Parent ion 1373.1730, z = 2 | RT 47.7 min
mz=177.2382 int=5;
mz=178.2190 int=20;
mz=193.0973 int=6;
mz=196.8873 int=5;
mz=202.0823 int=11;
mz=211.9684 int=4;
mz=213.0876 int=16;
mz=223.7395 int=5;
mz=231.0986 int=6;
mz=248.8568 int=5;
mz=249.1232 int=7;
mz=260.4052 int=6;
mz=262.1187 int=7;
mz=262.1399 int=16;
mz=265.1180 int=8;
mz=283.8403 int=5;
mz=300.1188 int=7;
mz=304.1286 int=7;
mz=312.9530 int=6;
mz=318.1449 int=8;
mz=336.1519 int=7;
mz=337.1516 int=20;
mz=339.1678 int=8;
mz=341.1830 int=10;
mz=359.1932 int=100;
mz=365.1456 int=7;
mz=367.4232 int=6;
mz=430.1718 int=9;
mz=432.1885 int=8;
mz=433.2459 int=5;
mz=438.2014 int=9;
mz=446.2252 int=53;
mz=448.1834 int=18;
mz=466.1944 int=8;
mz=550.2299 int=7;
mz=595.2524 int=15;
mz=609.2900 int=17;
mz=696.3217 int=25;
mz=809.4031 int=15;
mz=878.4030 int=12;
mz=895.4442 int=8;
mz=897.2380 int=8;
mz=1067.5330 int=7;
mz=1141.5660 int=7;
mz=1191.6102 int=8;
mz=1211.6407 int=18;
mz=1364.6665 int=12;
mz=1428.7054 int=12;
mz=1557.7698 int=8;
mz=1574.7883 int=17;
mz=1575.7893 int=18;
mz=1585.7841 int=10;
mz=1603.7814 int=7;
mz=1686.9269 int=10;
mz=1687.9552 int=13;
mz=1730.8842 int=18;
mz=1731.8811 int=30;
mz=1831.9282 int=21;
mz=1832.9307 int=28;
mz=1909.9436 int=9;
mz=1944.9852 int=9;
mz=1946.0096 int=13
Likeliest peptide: SGGYTFSTLTGVFTDRFVLSYSPDK
Reliability: firm, 99%
Mods: none | Calculated monoisotopic mass: 2744.3334 Da | Precursor mass error: -0.7 ppm | Intensity explained: 66% | Cleavages seen: 13 of 24 | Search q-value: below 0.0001 | Source protein: T9SS type A sorting domain-containing protein (Fjoh_3108, A5FF99) | Observed mass: 2744.331 Da | Order taken from the database: S1-G3, F6-L9, G11-V12, F13-D15, R16-V18, D24-K25
Peak annotations:
m/z 202.0823: b3
m/z 213.0876: internal-PD
m/z 249.1232: internal-TF
m/z 262.1399: y2
m/z 265.1180: internal-YT
m/z 300.1188: internal-SPD
m/z 337.1516: a4
m/z 341.1830: y3-H2O
m/z 359.1932: y3
m/z 365.1456: b4
m/z 438.2014: a5
m/z 446.2252: y4
m/z 448.1834: b5-H2O
m/z 466.1944: b5
m/z 595.2524: b6-H2O
m/z 609.2900: y5
m/z 696.3217: y6
m/z 809.4031: y7
m/z 1141.5660: b21-H2O++
m/z 1211.6407: y10
m/z 1364.6665: precursor-NH3++
m/z 1557.7698: y13-NH3
m/z 1574.7883: y13
m/z 1575.7893: y13 iso1
m/z 1730.8842: y15
m/z 1731.8811: y15 iso1
m/z 1831.9282: y16
m/z 1832.9307: y16 iso1

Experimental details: Taxon: Flavobacterium johnsoniae UW101. Conditions of this sample: strain: UW101; extract: SDS-PAGE gel bands, trypsin digest. Proteins were cut into peptides with trypsin. MS/MS acquired on Orbitrap Fusion Lumos.